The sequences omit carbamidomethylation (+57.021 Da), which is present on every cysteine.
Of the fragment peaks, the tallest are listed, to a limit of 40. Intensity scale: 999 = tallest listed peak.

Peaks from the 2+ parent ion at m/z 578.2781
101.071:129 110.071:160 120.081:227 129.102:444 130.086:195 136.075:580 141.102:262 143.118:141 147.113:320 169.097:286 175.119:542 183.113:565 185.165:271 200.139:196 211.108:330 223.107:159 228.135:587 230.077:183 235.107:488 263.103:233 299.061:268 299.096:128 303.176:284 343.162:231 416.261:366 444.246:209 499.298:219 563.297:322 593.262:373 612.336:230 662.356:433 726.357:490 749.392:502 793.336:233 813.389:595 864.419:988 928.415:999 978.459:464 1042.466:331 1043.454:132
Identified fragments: 175.119 y1, 303.176 y2, 416.261 y3, 563.297 y4, 726.357 y5, 813.389 y6, 928.415 y7, 1042.466 y8, 228.135 b2, 343.162 b3, 593.262 b5, 499.298 y4-CH4SO, 749.392 y6-CH4SO, 864.419 y7-CH4SO, 978.459 y8-CH4SO, 211.108 b2-NH3, 200.139 a2, 230.077 int. ND, 101.071 imm Q, 136.075 imm Y
Proposed peptide: LNDSYM(+15.99)LQR
Confidence: 0.99
Also possible: none
Mods: oxidation on M6 | Precursor mass error: +2.3 ppm | Share of listed intensity explained: 62% | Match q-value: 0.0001 | Protein match: Spectrin alpha chain, non-erythrocytic 1 (sptan1, A0A8M9PQF2) | Organism: Danio rerio | Residues the ladder does not order: none

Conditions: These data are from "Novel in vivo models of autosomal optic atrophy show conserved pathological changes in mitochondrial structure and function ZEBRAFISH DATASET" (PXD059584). The sample analysed here came from Danio rerio. Experimental condition: material: larval heads. The protease here was trypsin. The mass spectrometer was Q Exactive. Note that fragments of known charge are reported as if singly charged.